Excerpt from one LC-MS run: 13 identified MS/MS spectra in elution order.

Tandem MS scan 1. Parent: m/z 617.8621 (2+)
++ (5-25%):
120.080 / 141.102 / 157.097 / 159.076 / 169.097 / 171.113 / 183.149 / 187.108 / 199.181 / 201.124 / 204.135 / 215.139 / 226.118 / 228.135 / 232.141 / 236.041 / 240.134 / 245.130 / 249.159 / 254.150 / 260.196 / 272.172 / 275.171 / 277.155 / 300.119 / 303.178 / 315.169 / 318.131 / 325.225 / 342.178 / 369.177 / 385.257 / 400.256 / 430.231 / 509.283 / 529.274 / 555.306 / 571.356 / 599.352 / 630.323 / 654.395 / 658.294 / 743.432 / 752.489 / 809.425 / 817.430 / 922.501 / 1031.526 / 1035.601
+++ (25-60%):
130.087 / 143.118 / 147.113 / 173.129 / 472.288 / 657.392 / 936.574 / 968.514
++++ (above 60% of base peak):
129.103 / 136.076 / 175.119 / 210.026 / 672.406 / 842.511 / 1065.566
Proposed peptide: KAILTAAYQAGK [90%]
Interpreted peaks: 129.103 y1-H2O, 130.087 y1-NH3, 136.076 Y immonium, 147.113 y1, 187.108 y2-NH3, 204.135 y2, 275.171 y3, 809.425 y8, 922.501 y9

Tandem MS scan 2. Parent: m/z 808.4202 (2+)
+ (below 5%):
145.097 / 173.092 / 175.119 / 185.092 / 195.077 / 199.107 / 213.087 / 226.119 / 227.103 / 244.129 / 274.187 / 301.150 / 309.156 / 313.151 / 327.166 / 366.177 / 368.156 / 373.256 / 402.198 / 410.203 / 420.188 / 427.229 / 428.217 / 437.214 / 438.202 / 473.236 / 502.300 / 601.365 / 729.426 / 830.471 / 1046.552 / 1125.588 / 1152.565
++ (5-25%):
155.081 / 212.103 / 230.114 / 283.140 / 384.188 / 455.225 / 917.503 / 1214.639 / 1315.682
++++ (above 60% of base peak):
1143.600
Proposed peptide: ATQTAPESTQVEVVR [99%]
Interpreted peaks: 145.097 a2, 155.081 b2-H2O, 173.092 b2, 175.119 y1, 199.107 int. PE-CO, 212.103 int. TQ-H2O, 227.103 int. PE, 230.114 int. TQ, 274.187 y2, 283.140 b3-H2O, 301.150 b3, 373.256 y3, 384.188 b4-H2O, 402.198 b4, 455.225 b5-H2O, 473.236 b5, 502.300 y4, 601.365 y5, 729.426 y6, 830.471 y7, 917.503 y8, 1046.552 y9, 1125.588 y10-H2O, 1143.600 y10, 1214.639 y11, 1315.682 y12

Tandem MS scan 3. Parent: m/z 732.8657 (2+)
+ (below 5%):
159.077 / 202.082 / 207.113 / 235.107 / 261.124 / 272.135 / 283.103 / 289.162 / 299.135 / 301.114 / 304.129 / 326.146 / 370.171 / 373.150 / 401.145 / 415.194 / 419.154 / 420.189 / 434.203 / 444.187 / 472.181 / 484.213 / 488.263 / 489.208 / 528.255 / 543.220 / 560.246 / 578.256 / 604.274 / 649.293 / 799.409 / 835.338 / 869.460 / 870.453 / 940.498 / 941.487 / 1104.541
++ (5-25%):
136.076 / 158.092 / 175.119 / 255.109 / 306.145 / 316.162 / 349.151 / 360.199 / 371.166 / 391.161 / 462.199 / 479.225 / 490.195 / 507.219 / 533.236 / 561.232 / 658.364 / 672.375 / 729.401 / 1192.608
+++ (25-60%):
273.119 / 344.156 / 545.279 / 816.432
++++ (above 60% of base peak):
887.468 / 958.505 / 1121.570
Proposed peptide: ASNAYAASALGQANR [99%]
Interpreted peaks: 136.076 Y immonium, 158.092 y1-NH3, 159.077 b2, 175.119 y1, 202.082 int. SN, 207.113 int. AY-CO, 235.107 int. AY, 255.109 b3-H2O, 272.135 y2-NH3, 273.119 b3, 289.162 y2, 306.145 int. AYA, 316.162 a4, 326.146 b4-H2O, 344.156 b4, 349.151 int. NAY, 360.199 y3, 371.166 int. GQAN, 420.189 int. NAYA, 479.225 a5, 489.208 b5-H2O, 490.195 b5-NH3, 507.219 b5, 528.255 y5-NH3, 545.279 y5, 560.246 b6-H2O, 561.232 b6-NH3, 578.256 b6, 649.293 b7, 658.364 y6, 729.401 y7, 799.409 y8-NH3, 816.432 y8, 869.460 y9-H2O, 887.468 y9, 940.498 y10-H2O, 941.487 y10-NH3, 958.505 y10, 1104.541 y11-NH3, 1121.570 y11, 1192.608 y12

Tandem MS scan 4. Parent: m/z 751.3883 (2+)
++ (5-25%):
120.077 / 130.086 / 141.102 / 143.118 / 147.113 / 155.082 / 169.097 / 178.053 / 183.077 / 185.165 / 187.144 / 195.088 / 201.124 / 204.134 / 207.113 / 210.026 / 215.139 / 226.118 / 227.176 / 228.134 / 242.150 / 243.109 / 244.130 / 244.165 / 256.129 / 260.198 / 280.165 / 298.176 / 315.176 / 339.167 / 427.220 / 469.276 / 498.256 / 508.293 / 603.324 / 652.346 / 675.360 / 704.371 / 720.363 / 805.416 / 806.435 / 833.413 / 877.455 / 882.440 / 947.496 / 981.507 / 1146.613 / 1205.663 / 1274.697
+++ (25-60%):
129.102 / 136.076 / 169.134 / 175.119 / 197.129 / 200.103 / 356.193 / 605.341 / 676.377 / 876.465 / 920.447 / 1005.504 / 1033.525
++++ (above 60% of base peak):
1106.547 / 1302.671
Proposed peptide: AQPVTEAEAPGLYR [99%]
Interpreted peaks: 136.076 Y immonium, 141.102 int. AP-CO, 155.082 int. PG, 169.097 int. AP, 169.134 int. PV-CO, 175.119 y1, 183.077 b2-NH3, 197.129 int. PV, 200.103 b2, 201.124 int. VT, 226.118 int. QP, 280.165 int. PVT-H2O, 298.176 int. PVT, 427.220 int. PVTE, 498.256 int. PVTEA, 508.293 y4, 603.324 y11++, 605.341 y5, 676.377 y6, 805.416 y7, 876.465 y8, 1005.504 y9, 1106.547 y10, 1302.671 y12

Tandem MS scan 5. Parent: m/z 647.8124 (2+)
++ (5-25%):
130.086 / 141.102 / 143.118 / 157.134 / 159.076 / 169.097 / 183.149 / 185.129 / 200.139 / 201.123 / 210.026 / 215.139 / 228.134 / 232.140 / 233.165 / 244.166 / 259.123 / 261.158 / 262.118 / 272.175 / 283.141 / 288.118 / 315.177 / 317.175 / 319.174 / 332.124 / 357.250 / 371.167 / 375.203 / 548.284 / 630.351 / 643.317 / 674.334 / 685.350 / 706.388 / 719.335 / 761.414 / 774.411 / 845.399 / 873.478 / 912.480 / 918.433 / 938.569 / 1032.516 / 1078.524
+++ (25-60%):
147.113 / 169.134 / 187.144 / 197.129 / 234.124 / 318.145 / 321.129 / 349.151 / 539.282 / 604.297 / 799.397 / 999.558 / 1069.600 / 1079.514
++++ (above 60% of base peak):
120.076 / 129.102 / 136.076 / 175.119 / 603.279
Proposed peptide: QGYFPVPPM(ox)DK [90%]
Interpreted peaks: 129.102 y1-H2O, 130.086 y1-NH3, 136.076 Y immonium, 147.113 y1, 332.124 b3-NH3, 349.151 b3, 539.282 y5-CH4SO, 603.279 y5, 674.334 b6-H2O, 799.397 y7

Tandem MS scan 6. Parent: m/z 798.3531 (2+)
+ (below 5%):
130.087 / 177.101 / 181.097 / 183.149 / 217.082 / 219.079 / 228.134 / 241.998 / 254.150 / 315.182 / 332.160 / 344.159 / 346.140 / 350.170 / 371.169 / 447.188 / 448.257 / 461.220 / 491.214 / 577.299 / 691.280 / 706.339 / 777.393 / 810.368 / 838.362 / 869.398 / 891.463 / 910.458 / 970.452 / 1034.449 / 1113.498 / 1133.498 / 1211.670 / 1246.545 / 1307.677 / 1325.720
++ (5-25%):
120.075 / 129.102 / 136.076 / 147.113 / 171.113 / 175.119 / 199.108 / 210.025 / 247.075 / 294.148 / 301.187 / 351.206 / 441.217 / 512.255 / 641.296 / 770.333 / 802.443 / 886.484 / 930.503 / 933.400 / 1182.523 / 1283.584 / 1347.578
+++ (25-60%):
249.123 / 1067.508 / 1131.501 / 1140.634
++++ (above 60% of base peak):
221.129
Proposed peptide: TFTDPTYEEAFM(ox)K [99%]
Interpreted peaks: 129.102 y1-H2O, 130.087 y1-NH3, 136.076 Y immonium, 147.113 y1, 171.113 int. PT-CO, 181.097 int. PT-H2O, 199.108 int. PT, 217.082 int. TD, 221.129 a2, 249.123 b2, 294.148 y2, 332.160 b3-H2O, 350.170 b3, 441.217 y3, 447.188 b4-H2O, 448.257 y4-CH4SO, 491.214 int. PTYE, 512.255 y4, 577.299 y5-CH4SO, 641.296 y5, 706.339 y6-CH4SO, 770.333 y6, 869.398 y7-CH4SO, 933.400 y7, 970.452 y8-CH4SO, 1034.449 y8, 1067.508 y9-CH4SO, 1113.498 y9-H2O, 1131.501 y9, 1182.523 y10-CH4SO, 1283.584 y11-CH4SO, 1347.578 y11

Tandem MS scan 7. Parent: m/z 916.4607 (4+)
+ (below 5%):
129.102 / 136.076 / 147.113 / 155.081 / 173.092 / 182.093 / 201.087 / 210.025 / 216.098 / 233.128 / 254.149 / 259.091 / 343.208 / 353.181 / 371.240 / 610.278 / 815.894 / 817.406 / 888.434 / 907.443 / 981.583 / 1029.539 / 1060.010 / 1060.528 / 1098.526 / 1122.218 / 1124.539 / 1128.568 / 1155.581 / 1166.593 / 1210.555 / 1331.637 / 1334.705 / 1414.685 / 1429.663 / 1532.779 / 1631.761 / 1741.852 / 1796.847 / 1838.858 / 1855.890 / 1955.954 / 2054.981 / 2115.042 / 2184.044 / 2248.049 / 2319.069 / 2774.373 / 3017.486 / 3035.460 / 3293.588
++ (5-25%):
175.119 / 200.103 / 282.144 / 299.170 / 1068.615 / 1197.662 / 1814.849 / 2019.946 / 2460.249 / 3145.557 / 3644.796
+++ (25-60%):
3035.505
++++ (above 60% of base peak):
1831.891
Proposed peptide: QAVAEEPYLSDSTRPATGPAETGHESGGGAAAILPVR [90%]
Interpreted peaks: 136.076 Y immonium, 175.119 y1, 182.093 b2-H2O, 200.103 b2, 282.144 b3-NH3, 299.170 b3, 353.181 b4-NH3, 371.240 y3, 610.278 b6-H2O, 981.583 y11, 1068.615 y12, 1098.526 y33+++, 1122.218 y34+++, 1197.662 y13, 1334.705 y14, 1831.891 parent++, 1855.890 b18-H2O, 2460.249 y26, 3017.486 y31-H2O, 3035.505 y31, 3293.588 y33

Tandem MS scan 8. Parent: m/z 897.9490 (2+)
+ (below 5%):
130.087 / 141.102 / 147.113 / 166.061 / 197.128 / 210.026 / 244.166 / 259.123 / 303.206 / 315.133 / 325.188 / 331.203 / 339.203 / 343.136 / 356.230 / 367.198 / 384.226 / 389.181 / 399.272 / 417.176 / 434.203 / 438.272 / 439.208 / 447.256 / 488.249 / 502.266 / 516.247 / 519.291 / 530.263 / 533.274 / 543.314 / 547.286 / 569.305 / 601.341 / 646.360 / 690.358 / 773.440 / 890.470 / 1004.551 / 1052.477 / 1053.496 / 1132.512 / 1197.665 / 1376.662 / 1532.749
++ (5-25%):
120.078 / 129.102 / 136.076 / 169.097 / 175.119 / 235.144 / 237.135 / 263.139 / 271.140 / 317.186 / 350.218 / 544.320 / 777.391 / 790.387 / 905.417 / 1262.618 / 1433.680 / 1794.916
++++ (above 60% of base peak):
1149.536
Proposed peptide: VYVGNLPFDMDANAIR [99%]
Interpreted peaks: 120.078 F immonium, 136.076 Y immonium, 175.119 y1, 235.144 a2, 263.139 b2, 271.140 int. VGN, 325.188 int. NLP, 384.226 int. VGNL, 434.203 int. YVGN, 516.247 b5-NH3, 533.274 b5, 544.320 y5, 646.360 b6, 790.387 y7, 890.470 b8, 905.417 y8, 1052.477 y9, 1132.512 y10-NH3, 1149.536 y10, 1262.618 y11, 1376.662 y12, 1433.680 y13, 1532.749 y14

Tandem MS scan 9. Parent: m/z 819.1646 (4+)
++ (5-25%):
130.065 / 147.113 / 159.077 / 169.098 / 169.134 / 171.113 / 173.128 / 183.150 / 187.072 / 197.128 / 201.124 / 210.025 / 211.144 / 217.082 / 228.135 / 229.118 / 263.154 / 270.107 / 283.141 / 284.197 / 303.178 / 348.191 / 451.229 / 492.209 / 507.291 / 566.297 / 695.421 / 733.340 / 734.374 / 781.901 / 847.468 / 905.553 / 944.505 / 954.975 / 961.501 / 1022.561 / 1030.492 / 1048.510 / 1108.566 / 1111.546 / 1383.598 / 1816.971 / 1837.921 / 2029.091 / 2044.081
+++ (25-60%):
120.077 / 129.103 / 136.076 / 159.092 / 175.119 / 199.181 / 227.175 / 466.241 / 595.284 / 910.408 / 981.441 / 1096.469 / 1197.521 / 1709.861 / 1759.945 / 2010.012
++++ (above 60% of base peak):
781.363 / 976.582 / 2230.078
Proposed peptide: IKVEPAGPIAPGQTVTMSIDATDAEWEYQR [90%]
Interpreted peaks: 136.076 Y immonium, 159.077 int. DA-CO, 159.092 W immonium, 169.098 int. PA, 173.128 int. TV-CO, 175.119 y1, 183.150 int. PI-CO, 187.072 int. DA, 201.124 int. TV, 211.144 int. PI, 217.082 int. TD, 229.118 int. VE, 283.141 int. PGQ, 303.178 y2, 466.241 y3, 507.291 int. PAGPIA, 595.284 y4, 781.363 y5, 905.553 b9, 910.408 y6, 976.582 b10, 981.441 y7, 1096.469 y8, 1197.521 y9, 1383.598 y11, 1759.945 b18-H2O

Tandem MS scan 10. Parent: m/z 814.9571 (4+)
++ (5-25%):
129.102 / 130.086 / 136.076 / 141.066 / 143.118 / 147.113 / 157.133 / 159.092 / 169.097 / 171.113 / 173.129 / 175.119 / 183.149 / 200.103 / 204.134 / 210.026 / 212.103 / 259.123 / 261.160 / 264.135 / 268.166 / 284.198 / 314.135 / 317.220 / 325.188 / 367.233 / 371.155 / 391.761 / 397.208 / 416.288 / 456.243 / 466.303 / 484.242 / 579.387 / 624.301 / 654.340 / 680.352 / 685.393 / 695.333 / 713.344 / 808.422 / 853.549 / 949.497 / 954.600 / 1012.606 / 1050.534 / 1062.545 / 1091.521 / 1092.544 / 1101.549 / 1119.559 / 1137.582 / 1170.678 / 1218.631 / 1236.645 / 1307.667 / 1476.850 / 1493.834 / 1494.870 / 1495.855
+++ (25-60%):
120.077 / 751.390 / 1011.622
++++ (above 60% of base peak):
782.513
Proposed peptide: YRFGGVAPTTSVALGTALPTDGIGTAPGLVVIGK [90%]
Interpreted peaks: 129.102 y1-H2O, 130.086 y1-NH3, 136.076 Y immonium, 143.118 int. VA-CO, 147.113 y1, 169.097 int. AP, 171.113 int. VA, 204.134 y2, 268.166 int. VAP, 284.198 int. VAL, 314.135 int. PTD, 317.220 y3, 325.188 int. GVAP, 367.233 int. PGLV, 371.155 int. PTDG, 391.761 y8++, 416.288 y4, 466.303 int. PGLVV, 484.242 int. PTDGI, 579.387 int. PGLVVI, 654.340 b13++, 680.352 b6, 751.390 b7, 782.513 y8, 853.549 y9, 949.497 b9, 954.600 y10, 1011.622 y11, 1050.534 b10, 1119.559 b11-H2O, 1137.582 b11, 1218.631 b12-H2O, 1236.645 b12, 1307.667 b13, 1476.850 y16-H2O, 1494.870 y16

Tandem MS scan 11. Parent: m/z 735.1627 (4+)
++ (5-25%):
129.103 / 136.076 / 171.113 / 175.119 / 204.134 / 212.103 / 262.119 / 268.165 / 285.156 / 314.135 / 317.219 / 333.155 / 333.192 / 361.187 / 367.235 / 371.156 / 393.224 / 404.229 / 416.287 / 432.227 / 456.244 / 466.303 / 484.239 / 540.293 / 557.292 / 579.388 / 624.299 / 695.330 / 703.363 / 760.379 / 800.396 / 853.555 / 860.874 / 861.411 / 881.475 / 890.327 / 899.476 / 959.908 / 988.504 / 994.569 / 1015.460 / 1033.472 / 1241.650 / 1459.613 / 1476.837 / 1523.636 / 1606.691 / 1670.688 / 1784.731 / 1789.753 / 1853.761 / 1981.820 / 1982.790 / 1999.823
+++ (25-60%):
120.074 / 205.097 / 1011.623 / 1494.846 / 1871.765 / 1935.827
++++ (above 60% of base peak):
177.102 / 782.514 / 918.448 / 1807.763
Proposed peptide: FGGVAPTTSVALGTALPTDGIGTAPGLVVIGK [90%]
Interpreted peaks: 129.103 y1-H2O, 177.102 a2, 204.134 y2, 205.097 b2, 262.119 b3, 268.165 int. VAP, 285.156 int. GGVA, 314.135 int. PTD, 317.219 y3, 333.192 a4, 361.187 b4, 367.235 int. PGLV, 371.156 int. PTDG, 404.229 a5, 416.287 y4, 432.227 b5, 466.303 int. PGLVV, 484.239 int. PTDGI, 557.292 int. PTTSVA, 579.388 int. PGLVVI, 782.514 y8, 800.396 b9-H2O, 853.555 y9, 988.504 b11, 1011.623 y11, 1241.650 b14-H2O, 1476.837 y16-H2O, 1494.846 y16

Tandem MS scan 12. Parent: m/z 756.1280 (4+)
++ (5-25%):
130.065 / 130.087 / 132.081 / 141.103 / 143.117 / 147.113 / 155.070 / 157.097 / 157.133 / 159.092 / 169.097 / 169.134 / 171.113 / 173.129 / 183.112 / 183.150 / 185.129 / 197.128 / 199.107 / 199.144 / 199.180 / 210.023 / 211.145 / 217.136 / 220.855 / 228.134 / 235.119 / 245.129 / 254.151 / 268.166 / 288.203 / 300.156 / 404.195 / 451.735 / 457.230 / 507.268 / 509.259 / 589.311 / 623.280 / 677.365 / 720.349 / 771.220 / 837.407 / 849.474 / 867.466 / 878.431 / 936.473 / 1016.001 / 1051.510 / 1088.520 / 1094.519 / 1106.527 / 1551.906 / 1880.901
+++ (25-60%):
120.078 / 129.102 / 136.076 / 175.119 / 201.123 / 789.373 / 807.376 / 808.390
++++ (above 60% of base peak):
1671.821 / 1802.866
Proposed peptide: HPSGPLMSIADLMGMEYVRSATPEYIR [99%]
Interpreted peaks: 136.076 Y immonium, 157.133 int. IA-CO, 171.113 int. TP-CO, 173.129 int. SI-CO, 175.119 y1, 183.112 int. SI-H2O, 183.150 int. PL-CO, 185.129 int. IA, 199.107 int. TP, 201.123 int. SI, 211.145 int. PL, 235.119 b2, 268.166 int. GPL, 288.203 y2, 300.156 int. IAD, 404.195 b8++, 451.735 b9-H2O++, 589.311 b6, 677.365 y5, 720.349 b7, 789.373 b8-H2O, 807.376 b8, 936.473 y8, 1016.001 y17++, 1051.510 y18++, 1088.520 b11-H2O, 1106.527 b11, 1671.821 y14, 1802.866 y15

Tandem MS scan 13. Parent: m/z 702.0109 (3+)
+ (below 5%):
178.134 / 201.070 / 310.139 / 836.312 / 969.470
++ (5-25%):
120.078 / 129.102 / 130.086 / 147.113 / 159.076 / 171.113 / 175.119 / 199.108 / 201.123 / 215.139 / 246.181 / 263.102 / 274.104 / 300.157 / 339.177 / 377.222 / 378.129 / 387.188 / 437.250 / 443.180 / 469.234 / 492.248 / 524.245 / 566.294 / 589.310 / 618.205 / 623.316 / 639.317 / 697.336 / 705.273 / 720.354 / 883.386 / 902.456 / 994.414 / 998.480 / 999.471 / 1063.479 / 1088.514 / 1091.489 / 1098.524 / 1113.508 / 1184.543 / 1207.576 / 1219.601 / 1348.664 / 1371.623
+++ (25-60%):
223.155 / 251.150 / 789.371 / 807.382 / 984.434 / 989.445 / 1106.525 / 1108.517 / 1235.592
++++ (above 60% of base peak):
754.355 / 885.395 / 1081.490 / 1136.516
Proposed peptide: HPSGPLMSIADLMGMEYVR [99%]
Interpreted peaks: 175.119 y1, 300.157 int. IAD, 387.188 int. SIAD, 437.250 y3, 566.294 y4, 589.310 b6, 697.336 y5, 720.354 b7, 754.355 y6, 789.371 b8-H2O, 807.382 b8, 885.395 y7, 902.456 b9-H2O, 998.480 y8, 1088.514 b11-H2O, 1106.525 b11, 1113.508 y9, 1184.543 y10

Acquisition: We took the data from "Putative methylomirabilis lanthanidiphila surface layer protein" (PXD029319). Sample from Candidatus Methylomirabilis lanthanidiphila. Recorded for this sample: material: enriched S-layer patches from bioreactor enrichment culture; medium: nitrite mineral medium with methane; extract: S-layer enrichment (SDS boiling, ultracentrifugation). Protein digestion was performed with trypsin. Acquisition was done on Q Exactive.